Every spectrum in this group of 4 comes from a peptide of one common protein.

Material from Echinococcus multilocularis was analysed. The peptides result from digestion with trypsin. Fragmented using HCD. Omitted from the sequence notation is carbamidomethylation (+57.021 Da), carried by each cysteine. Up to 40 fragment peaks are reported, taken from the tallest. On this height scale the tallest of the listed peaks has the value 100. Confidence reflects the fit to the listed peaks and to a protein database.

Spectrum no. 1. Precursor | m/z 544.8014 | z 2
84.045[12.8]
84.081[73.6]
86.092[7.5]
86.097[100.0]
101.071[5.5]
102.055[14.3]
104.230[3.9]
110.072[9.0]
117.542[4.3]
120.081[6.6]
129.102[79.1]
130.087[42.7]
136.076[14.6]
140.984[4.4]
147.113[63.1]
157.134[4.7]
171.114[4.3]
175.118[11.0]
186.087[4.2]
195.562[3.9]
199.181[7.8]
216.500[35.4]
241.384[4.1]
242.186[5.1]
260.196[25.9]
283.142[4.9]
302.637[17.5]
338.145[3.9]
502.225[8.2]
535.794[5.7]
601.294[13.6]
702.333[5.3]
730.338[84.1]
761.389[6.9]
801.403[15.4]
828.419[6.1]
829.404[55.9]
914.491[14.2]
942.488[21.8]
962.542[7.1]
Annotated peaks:
mz,ion
86.10,Imm-L/I
730.34,b6
129.10,y1-H2O
84.08,Imm-K-NH3
147.11,y1
829.40,b7
130.09,y1-NH3
260.20,y2
942.49,b8
102.06,a1
914.49,a8
601.29,b5
84.05,Imm-E-H2O
502.23,b4
535.79,precursor-H2O++
242.19,y2-H2O
Suggested sequence: (ac)-SRSEVEVLK
Estimated confidence: near certain, 99%

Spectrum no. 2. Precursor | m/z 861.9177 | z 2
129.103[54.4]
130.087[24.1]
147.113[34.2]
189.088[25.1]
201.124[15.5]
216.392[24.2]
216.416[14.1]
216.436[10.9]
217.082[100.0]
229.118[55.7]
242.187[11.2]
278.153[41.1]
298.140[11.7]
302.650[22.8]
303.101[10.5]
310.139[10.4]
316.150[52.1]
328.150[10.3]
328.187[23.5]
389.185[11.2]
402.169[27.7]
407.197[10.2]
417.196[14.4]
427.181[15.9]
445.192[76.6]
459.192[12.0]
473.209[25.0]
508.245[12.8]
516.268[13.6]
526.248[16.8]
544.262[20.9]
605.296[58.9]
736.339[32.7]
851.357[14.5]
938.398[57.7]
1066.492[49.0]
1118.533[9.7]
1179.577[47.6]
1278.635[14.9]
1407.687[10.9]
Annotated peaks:
mz,ion
217.08,b2
445.19,b4
605.30,y5
938.40,y8
229.12,int EV
129.10,y1-H2O
316.15,b3
1066.49,y9
1179.58,y10
278.15,y2
147.11,y1
736.34,y6
189.09,a2
130.09,y1-NH3
328.19,int VEV
544.26,b5
526.25,b5-H2O
427.18,b4-H2O
201.12,int EV-CO
1278.64,y11
851.36,y7
417.20,a4
516.27,a5
508.25,y4
459.19,int MPTE
298.14,b3-H2O
389.19,y3-H2O
242.19,int LK
1407.69,y12
310.14,int PTE-H2O
328.15,int PTE
407.20,y3
1118.53,b10
Suggested sequence: SEVEVLKSDMPTEMK
Estimated confidence: near certain, 99%

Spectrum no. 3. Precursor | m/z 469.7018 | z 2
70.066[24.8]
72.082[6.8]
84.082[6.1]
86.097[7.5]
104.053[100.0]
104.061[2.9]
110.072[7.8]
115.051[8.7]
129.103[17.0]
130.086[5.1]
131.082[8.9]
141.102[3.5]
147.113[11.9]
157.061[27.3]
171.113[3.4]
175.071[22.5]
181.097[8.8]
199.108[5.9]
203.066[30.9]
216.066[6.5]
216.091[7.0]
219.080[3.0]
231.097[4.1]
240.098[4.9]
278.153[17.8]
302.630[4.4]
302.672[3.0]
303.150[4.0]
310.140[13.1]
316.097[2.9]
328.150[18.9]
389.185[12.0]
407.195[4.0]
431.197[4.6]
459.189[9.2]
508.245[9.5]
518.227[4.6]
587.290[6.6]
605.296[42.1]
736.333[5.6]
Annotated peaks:
mz,ion
104.05,Imm-M
605.30,y5
203.07,b2
70.07,Imm-P
175.07,a2
328.15,int PTE
278.15,y2
129.10,y1-H2O
310.14,int PTE-H2O
389.19,y3-H2O
147.11,y1
508.25,y4
459.19,int MPTE
181.10,int PT-H2O
587.29,y5-H2O
84.08,Imm-K-NH3
199.11,int PT
736.33,y6
130.09,y1-NH3
231.10,int TE
407.20,y3
303.15,y5++
171.11,int PT-CO
316.10,b3-H2O
Suggested sequence: SDMPTEMK
Estimated confidence: near certain, 99%

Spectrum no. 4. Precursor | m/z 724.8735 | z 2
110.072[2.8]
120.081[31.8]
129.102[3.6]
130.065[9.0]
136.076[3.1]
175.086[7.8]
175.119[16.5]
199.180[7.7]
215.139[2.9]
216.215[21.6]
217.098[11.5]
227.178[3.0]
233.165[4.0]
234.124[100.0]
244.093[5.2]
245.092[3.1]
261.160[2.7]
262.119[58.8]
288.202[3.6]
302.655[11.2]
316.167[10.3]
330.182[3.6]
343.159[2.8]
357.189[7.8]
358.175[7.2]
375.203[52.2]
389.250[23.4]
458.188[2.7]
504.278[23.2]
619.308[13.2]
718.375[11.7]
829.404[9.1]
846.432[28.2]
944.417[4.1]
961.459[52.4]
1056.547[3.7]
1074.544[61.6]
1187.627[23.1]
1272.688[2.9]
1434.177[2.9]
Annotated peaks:
mz,ion
234.12,a2
1074.54,y9
262.12,b2
961.46,y8
375.20,b3
120.08,Imm-F
846.43,y7
389.25,y3
504.28,y4
1187.63,y10
175.12,y1
619.31,y5
718.38,y6
829.40,y7-NH3
357.19,b3-H2O
199.18,int II-CO
358.18,b3-NH3
244.09,int DQ
233.17,int FI-CO
288.20,y2
245.09,b2-NH3
227.18,int II
215.14,int TL
343.16,int DQV
458.19,int DQVD
261.16,int FI
Suggested sequence: NFIIDQVDDTLR
Estimated confidence: near certain, 99%

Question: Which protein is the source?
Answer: Tegumental protein (EmuJ_000372400, A0A068XW45).

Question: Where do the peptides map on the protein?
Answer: SRSEVEVLK (2-10), SEVEVLKSDMPTEMK (4-18), SDMPTEMK (11-18), NFIIDQVDDTLR (19-30).

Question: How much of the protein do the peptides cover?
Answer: Sequence coverage: 29/109 residues, 27%.